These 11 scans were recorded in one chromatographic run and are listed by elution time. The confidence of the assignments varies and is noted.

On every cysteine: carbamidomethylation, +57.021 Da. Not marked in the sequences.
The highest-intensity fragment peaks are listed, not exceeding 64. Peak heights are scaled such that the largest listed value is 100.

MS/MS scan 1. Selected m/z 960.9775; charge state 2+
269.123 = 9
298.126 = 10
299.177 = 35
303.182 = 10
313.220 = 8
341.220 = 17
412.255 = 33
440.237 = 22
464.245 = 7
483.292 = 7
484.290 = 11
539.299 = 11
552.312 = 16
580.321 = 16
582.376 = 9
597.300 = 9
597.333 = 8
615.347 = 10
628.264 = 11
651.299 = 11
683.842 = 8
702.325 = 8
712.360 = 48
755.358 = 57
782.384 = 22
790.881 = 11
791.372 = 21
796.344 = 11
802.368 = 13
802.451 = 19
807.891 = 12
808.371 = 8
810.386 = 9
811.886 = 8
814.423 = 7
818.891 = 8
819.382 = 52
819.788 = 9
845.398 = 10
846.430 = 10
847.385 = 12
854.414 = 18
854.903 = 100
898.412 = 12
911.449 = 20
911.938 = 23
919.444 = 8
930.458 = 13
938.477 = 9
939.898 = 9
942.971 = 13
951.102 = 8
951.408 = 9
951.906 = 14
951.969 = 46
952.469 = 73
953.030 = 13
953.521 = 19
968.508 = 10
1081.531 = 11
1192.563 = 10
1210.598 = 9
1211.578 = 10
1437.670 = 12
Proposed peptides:
- VIAGAANN[+0.9840]QLADENVHGAR [0.95]
Share of listed intensity explained: 53%
Precursor neutral mass: 1919.940 Da
Assigned peaks:
y3 +GAR: 303.182
y4 +H: 440.237
y5 +V: 539.299
y7 +EN: 782.384
y10 +LAD: 1081.531
y14++: 755.358
y15++ +A: 790.881
y16++ +G: 819.382
y17++ +A: 854.903
y18++ +I: 911.449
b4: 341.220
b5 +A: 412.255
b6 +A: 483.292
b7 +N: 597.333
b8 +N[+0.9840]: 712.360
b10 +QL: 953.521
y11-NH3: 1192.563
y16-H2O++: 810.386
prec-H2O++: 951.969
prec-NH3++: 952.469

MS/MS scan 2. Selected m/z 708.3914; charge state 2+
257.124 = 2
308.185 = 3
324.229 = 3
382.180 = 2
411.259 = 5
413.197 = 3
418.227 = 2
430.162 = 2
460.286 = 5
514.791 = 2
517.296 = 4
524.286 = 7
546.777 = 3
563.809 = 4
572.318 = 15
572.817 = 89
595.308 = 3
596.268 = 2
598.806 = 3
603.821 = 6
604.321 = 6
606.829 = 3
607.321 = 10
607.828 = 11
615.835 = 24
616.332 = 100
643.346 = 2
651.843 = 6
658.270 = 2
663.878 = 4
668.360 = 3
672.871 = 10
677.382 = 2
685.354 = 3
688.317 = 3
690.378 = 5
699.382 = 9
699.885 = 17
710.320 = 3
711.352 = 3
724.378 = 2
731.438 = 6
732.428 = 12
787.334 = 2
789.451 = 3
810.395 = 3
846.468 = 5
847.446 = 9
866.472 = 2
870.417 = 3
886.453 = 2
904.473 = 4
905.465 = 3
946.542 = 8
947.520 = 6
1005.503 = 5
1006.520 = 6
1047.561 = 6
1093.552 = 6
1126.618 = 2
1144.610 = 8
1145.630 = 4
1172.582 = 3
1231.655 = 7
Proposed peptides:
- AISPTVDSIAGQ[+0.9840]KK [0.25]
Precursor neutral mass: 1414.768 Da
Assigned peaks:
y7: 732.428
y8 +D: 847.446
y10 +TV: 1047.561
y10++: 524.286
y11 +P: 1144.610
y11++: 572.817
y12 +S: 1231.655
y12++: 616.332
y13++ +I: 672.871
y11-H2O: 1126.618
y11-H2O++: 563.809
y12-H2O++: 607.321
y12-NH3++: 607.828
y13-H2O++: 663.878
b9-H2O: 866.472
prec-H2O++: 699.382
prec-NH3++: 699.885

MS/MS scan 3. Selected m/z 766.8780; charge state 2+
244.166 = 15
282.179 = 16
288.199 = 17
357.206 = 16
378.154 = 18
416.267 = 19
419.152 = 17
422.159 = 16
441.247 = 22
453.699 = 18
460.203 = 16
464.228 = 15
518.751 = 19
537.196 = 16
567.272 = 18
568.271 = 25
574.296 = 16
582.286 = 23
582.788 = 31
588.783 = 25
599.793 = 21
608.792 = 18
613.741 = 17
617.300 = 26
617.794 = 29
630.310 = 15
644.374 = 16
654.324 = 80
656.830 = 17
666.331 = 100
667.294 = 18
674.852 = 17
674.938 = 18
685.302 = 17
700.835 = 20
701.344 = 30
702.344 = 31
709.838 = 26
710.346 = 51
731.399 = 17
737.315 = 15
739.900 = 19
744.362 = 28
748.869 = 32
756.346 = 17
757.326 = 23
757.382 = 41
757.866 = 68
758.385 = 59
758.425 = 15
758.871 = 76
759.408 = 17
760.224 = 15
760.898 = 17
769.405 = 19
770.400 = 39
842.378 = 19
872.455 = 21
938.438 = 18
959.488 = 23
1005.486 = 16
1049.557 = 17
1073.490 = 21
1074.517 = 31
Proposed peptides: no confident match
Precursor neutral mass: 1531.741 Da

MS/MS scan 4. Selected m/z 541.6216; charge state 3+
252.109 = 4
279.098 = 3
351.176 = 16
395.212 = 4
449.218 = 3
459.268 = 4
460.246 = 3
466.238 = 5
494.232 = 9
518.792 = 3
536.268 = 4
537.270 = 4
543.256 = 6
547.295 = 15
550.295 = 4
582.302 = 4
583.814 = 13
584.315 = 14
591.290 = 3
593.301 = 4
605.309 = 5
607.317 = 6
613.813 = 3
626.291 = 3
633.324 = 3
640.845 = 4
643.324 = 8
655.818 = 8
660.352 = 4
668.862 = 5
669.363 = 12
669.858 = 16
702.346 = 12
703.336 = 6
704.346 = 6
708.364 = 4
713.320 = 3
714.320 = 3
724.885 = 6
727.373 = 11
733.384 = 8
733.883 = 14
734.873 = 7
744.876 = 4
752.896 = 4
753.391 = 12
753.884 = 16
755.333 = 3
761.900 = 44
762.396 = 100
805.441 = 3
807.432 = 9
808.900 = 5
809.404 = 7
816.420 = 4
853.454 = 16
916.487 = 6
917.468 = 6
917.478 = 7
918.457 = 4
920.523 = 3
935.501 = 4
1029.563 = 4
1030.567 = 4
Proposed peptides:
- VGEGIHLTLN[+0.9840]ENAVR [0.70]
- VGEGIHLTLNEN[+0.9840]AVR [0.25]
Precursor neutral mass: 1621.843 Da
Assigned peaks for the leading candidate:
y4: 459.268
y6 +N[+0.9840]E: 703.336
y7 +L: 816.420
y8 +T: 917.468
y9 +L: 1030.567
y10++ +H: 584.315
y11++ +I: 640.845
y12++ +G: 669.363
y13++ +E: 733.883
y14++ +G: 762.396
b6: 593.301
b8 +LT: 807.432
b9 +L: 920.523
y12-H2O++: 660.352
y14-H2O++: 753.391
y14-NH3++: 753.884
b8-H2O++: 395.212

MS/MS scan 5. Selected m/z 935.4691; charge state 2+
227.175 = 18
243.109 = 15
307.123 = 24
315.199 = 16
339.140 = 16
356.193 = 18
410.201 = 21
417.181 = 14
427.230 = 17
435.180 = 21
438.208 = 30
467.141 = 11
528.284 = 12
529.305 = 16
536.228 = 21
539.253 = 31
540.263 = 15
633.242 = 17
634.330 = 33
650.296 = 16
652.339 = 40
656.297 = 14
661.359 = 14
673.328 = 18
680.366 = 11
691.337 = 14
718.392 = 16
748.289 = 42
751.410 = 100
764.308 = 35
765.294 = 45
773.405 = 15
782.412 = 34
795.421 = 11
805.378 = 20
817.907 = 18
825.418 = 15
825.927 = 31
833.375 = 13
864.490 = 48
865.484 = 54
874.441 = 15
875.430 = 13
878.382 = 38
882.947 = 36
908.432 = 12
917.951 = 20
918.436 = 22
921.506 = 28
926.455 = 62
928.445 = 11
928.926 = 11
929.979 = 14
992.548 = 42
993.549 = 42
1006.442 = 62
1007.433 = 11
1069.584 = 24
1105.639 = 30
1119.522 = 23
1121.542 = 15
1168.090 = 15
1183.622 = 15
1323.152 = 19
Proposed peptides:
- SNHVTIVLGAINN[+0.9840]TQSNS [0.65]
- SNHVTIVLGAIN[+0.9840]NTQSNS [0.30]
Precursor neutral mass: 1868.924 Da
Assigned peaks for the leading candidate:
y3 +SNS: 307.123
y4 +Q: 435.180
y5 +T: 536.228
y7 +NN[+0.9840]: 765.294
y8 +I: 878.382
y10 +GA: 1006.442
y11 +L: 1119.522
b3 +SNH: 339.140
b4 +V: 438.208
b5 +T: 539.253
b6 +I: 652.339
b7 +V: 751.410
b8 +L: 864.490
b9 +G: 921.506
b10 +A: 992.548
b11 +I: 1105.639
b14++ +NN[+0.9840]T: 718.392
b15++ +Q: 782.412
b16++ +S: 825.927
b17++ +N: 882.947
y6-H2O: 633.242
b6-H2O: 634.330
b15-H2O++: 773.405
b17-NH3++: 874.441
prec-H2O++: 926.455
internal-GAIN: 356.193
b10 isotope: 993.549

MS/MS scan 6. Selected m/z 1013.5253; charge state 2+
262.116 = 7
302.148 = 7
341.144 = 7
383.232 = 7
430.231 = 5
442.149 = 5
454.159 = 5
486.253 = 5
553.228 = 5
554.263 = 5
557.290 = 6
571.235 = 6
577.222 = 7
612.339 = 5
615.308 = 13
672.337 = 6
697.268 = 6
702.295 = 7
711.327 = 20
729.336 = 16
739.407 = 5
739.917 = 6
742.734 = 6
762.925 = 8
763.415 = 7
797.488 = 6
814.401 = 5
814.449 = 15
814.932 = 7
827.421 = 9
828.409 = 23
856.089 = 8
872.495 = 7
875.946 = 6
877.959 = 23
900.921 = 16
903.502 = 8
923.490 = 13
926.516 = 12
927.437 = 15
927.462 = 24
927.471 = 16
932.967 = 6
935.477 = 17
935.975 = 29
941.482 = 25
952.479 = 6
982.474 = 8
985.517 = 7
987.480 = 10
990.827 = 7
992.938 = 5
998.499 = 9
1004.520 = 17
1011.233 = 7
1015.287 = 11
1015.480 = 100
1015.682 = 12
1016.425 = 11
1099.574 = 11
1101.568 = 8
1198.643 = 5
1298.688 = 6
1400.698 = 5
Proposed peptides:
- GVN[+0.9840]ETNIVVSSSVNHLVEK [0.65]
- GVNETN[+0.9840]IVVSSSVNHLVEK [0.10]
Precursor neutral mass: 2025.036 Da
Assigned peaks for the leading candidate:
y6: 739.407
y10: 1099.574
y11 +V: 1198.643
y14++ +NIV: 762.925
y16++ +ET: 877.959
y17++ +N[+0.9840]: 935.477
b7: 729.336
b8 +V: 828.409
b9 +V: 927.471
b17++: 875.946
b7-H2O: 711.327
prec-H2O++: 1004.520
y17++ isotope: 935.975

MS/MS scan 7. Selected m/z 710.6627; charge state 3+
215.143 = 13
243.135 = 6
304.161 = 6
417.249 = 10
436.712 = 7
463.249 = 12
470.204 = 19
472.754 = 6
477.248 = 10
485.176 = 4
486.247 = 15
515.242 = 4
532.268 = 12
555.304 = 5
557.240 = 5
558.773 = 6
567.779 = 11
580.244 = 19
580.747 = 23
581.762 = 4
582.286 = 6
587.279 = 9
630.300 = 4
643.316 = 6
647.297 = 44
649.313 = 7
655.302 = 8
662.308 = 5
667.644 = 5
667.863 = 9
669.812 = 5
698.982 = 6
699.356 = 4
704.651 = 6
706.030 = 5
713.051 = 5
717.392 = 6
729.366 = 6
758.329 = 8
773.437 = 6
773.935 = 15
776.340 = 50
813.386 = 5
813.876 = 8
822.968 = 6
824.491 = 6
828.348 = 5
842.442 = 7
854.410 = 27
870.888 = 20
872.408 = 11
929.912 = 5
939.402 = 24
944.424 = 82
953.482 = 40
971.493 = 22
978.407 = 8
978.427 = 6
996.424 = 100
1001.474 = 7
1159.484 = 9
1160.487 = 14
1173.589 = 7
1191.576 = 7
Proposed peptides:
- ELFNRPN[+0.9840]VYGYEDDIER [0.50]
- ELFN[+0.9840]RPNVYGYEDDIER [0.40]
Precursor neutral mass: 2128.966 Da
Assigned peaks for the leading candidate:
y2 +ER: 304.161
y3 +I: 417.249
y4 +D: 532.268
y5 +D: 647.297
y6 +E: 776.340
y7 +Y: 939.402
y7++: 470.204
y8 +G: 996.424
y9 +Y: 1159.484
y9++: 580.244
y13++: 813.876
y14++ +N: 870.888
y15++ +F: 944.424
y16+++ +L: 667.644
b2 +EL: 243.135
b7++: 436.712
b8 +V: 971.493
b8++: 486.247
b9++ +Y: 567.779
b10 +G: 1191.576
b16++: 978.427
y4-NH3: 515.242
y6-H2O: 758.329
y8-H2O: 978.407
b5-NH3: 643.316
b7-H2O: 854.410
b8-H2O: 953.482
b8-H2O++: 477.248
b9-H2O++: 558.773
b10-H2O++: 587.279
prec-H2O+++: 704.651
y9++ isotope: 580.747

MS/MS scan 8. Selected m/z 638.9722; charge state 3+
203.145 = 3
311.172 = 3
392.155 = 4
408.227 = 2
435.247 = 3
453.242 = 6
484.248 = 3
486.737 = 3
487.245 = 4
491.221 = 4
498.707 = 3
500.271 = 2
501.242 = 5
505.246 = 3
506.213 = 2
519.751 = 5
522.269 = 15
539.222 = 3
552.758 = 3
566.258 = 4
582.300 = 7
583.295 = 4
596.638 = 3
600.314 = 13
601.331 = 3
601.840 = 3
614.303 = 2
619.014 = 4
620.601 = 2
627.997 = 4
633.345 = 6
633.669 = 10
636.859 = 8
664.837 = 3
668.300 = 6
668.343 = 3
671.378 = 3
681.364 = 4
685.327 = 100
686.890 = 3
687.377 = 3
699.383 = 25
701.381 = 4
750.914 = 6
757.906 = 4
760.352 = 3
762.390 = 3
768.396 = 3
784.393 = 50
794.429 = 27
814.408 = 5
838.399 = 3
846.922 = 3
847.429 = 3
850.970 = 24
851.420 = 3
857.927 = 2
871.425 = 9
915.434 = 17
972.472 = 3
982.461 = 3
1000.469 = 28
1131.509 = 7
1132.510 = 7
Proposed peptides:
- ITHTFVN[+0.9840]GEMVYNNFK [0.99]
Share of listed intensity explained: 64%
Precursor neutral mass: 1913.895 Da
Assigned peaks:
y3 +NFK: 408.227
y4 +N: 522.269
y5 +Y: 685.327
y6 +V: 784.393
y7 +M: 915.434
b4: 453.242
b5 +F: 600.314
b6 +V: 699.383
b7 +N[+0.9840]: 814.408
b8 +G: 871.425
b9 +E: 1000.469
b10 +M: 1131.509
b10++: 566.258
y4-NH3: 505.246
y5-NH3: 668.300
b5-H2O: 582.300
b6-H2O: 681.364
b9-H2O: 982.461
a9: 972.472
internal-YNN: 392.155
internal-VYNN: 491.221
internal-YNNF: 539.222
b10 isotope: 1132.510

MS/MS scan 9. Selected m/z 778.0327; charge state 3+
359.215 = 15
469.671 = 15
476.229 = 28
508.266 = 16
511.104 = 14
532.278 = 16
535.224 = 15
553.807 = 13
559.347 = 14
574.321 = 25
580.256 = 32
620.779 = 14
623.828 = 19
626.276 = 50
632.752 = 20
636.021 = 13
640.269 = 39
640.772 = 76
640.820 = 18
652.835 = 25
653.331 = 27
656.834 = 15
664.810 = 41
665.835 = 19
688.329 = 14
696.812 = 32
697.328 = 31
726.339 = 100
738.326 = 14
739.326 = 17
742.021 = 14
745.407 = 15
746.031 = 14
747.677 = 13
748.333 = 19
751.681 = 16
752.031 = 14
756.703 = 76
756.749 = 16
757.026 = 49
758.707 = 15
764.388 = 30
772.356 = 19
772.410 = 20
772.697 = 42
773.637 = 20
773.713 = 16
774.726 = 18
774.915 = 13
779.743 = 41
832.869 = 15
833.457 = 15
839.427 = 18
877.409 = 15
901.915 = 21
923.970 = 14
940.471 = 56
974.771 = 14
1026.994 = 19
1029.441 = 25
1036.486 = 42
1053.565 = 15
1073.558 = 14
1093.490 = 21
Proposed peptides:
- M[+15.9949]IASLHDEN[+0.9840]NHITIPGFYDK [0.70]
- M[+15.9949]IASLHDENN[+0.9840]HITIPGFYDK [0.20]
Precursor neutral mass: 2331.076 Da
Assigned peaks for the leading candidate:
y6: 726.339
y7 +I: 839.427
y8 +T: 940.471
y9 +I: 1053.565
y11++ +NH: 652.835
y18++: 1036.486
b5: 532.278
b11++: 640.269
b12++ +I: 696.812
b19++: 1093.490
b13-H2O++: 738.326
prec-CH4SO+++: 756.703
prec-NH3+++: 772.356
y11++ isotope: 653.331
prec-NH3+++ isotope: 772.697

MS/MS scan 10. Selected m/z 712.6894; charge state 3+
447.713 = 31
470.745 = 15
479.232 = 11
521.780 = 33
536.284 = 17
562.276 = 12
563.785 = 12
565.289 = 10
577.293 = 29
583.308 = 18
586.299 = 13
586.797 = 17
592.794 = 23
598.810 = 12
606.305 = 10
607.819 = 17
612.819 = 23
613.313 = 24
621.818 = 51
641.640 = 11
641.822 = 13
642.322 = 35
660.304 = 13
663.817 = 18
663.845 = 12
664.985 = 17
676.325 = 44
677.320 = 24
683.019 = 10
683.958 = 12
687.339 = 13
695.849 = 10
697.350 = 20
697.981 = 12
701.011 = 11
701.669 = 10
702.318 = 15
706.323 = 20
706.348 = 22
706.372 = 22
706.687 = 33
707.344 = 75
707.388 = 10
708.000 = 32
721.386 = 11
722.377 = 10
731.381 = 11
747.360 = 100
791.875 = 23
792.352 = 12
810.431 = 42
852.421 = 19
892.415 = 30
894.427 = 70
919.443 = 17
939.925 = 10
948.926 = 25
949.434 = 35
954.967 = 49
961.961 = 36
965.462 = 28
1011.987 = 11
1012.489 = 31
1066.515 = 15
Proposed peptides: no peptide assigned
Precursor neutral mass: 2135.046 Da

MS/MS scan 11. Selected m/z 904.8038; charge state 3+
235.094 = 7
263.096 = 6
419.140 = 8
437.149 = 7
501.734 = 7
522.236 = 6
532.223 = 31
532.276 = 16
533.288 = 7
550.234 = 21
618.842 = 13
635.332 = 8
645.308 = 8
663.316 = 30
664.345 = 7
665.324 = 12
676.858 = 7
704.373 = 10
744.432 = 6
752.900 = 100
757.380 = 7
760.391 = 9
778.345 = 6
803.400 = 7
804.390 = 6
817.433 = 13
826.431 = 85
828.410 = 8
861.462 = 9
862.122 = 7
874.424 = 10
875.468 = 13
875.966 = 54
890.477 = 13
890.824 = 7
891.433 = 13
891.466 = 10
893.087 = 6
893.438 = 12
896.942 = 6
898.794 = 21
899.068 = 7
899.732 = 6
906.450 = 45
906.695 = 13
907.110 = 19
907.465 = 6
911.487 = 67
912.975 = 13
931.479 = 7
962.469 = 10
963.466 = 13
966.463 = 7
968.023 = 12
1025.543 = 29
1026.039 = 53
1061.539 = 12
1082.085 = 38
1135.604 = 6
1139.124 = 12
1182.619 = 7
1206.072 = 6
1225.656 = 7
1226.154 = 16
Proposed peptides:
- MMSSLLDLAVFPGNQ[+0.9840]GGPLMHIIAAK [0.45]
- MMSSLLDLAVFPGN[+0.9840]QGGPLMHIIAAK [0.35]
Precursor neutral mass: 2711.390 Da
Assigned peaks for the leading candidate:
y12++: 618.842
y14++ +GN: 704.373
y15++ +P: 752.900
y16++ +F: 826.431
y17++ +V: 875.966
y18++ +A: 911.487
y19++ +L: 968.023
y20++ +D: 1025.543
y21++ +L: 1082.085
y24++ +SSL: 1225.656
b4: 437.149
b5 +L: 550.234
b6 +L: 663.316
b7 +D: 778.345
b8 +L: 891.433
b9 +A: 962.469
b10 +V: 1061.539
b4-H2O: 419.140
b5-H2O: 532.223
b6-H2O: 645.308
a2: 235.094
prec-H2O+++: 898.794
y20++ isotope: 1026.039
y24++ isotope: 1226.154

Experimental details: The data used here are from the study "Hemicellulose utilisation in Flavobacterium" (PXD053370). The sample material stems from Flavobacterium sp. F52. Sample details: material: whole cells; medium: minimal A medium with glucose. Digestion enzyme: trypsin. Data acquired on Orbitrap Fusion.